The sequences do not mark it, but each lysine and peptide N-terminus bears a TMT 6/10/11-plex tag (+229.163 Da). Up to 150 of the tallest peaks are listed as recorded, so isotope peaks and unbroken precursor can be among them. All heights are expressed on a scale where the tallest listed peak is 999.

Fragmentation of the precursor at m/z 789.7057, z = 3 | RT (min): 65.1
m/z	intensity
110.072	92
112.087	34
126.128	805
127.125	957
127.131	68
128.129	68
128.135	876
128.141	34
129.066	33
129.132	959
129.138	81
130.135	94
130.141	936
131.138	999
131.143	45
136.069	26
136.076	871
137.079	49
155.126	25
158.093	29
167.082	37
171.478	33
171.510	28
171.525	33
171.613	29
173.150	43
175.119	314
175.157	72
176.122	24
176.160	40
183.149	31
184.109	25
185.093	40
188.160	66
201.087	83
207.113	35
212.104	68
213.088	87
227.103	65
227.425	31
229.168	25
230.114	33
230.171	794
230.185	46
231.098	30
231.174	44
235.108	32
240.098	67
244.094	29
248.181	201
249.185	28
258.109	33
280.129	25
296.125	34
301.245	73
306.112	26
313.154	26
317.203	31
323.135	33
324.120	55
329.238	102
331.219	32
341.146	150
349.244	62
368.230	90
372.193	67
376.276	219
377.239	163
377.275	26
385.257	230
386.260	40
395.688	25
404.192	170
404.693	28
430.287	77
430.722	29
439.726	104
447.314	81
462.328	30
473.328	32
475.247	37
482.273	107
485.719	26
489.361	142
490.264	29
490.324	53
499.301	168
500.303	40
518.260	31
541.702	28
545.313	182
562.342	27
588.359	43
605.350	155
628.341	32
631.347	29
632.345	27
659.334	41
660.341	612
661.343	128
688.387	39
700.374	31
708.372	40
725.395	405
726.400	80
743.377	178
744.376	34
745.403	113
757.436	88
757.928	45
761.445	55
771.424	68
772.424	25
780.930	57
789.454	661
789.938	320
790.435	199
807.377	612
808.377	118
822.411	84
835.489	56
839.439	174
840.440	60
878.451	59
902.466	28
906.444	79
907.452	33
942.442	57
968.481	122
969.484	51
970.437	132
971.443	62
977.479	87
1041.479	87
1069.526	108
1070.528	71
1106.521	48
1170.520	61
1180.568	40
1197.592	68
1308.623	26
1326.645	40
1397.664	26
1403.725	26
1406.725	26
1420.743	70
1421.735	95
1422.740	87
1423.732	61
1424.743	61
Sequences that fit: {"VTDDM[Oxidation]YAEQTENPENPLR": "almost certain"}
Modifications: oxidation on M5
Monoisotopic mass: 2366.0899 Da
Mass error: +2.3 ppm
Bond coverage: 16 of 17
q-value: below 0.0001
Protein: Transcriptional regulator QRICH1 (QRICH1, Q2TAL8)
Protein positions: 683-700
Species: Homo sapiens
Observed mass: 2366.095 Da
Order not fixed by the main ion series: P16-L17
Peak identities:
- reporter ion, 131.138
- reporter ion, 129.132
- reporter ion, 127.125
- reporter ion, 130.141
- reporter ion, 128.135
- imm(Y), 136.076
- reporter ion, 126.128
- cleaved tag, 230.171
- b4, 660.341
- b5, 807.377
- y6, 725.395
- y1, 175.119
- y3, 385.257
- b3, 545.313
- b5-CH4SO, 743.377
- y7, 839.439
- y4, 499.301
- int(ENP), 341.146
- b6, 970.437
- b4+i, 661.343
- y8, 968.481
- b5+i, 808.377
- y9, 1069.526
- y4-NH3, 482.273
- b1, 329.238
- reporter ion, 130.135
- y3-NH3, 368.230
- b7-CH4SO, 977.479
- int(TE-H2O), 213.088
- b7, 1041.479
- y7-NH3, 822.411
- int(AE), 201.087
- reporter ion, 129.138
- y6+i, 726.400
- b6-CH4SO, 906.444
- b2, 430.287
- a1, 301.245
- y9+i, 1070.528
- reporter ion, 128.129
- reporter ion, 127.131
- int(NP), 212.104
- y10, 1197.592
- int(EQ-H2O), 240.098
- int(PE), 227.103
- b6+i, 971.443
- b8, 1170.520
- y7+i, 840.440
- a6, 942.442
- y8+i, 969.484
- imm(Y)+i, 137.079
- b8-CH4SO, 1106.521
- reporter ion, 131.143
- cleaved tag+i, 231.174
- y10-NH3, 1180.568
- y6-NH3, 708.372
- y4+i, 500.303
- y3+i, 386.260
- int(YA-CO), 207.113
- imm(R-NH3), 112.087
- reporter ion, 128.141
- b5-CH4SO+i, 744.376
- int(QT), 230.114
- int(ENP-H2O), 323.135
- int(EQ), 258.109
- b6-CH4SO+i, 907.452
- int(YA), 235.108
- y5, 628.341
- int(TE), 231.098
- int(EN), 244.094
- y1-NH3, 158.093
- a4, 632.345
- y11-H2O, 1308.623
- y12, 1397.664
- int(NP-CO), 184.109
- y1+i, 176.122

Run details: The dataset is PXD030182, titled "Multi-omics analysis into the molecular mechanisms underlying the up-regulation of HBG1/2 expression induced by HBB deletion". The origin of the sample is Homo sapiens. Sample conditions: strain: HUDEP2; material: cells; mixed conditions: wild type and HBB knockout. Protein digestion was performed with trypsin. How were the spectra acquired? On LTQ Orbitrap, using HCD.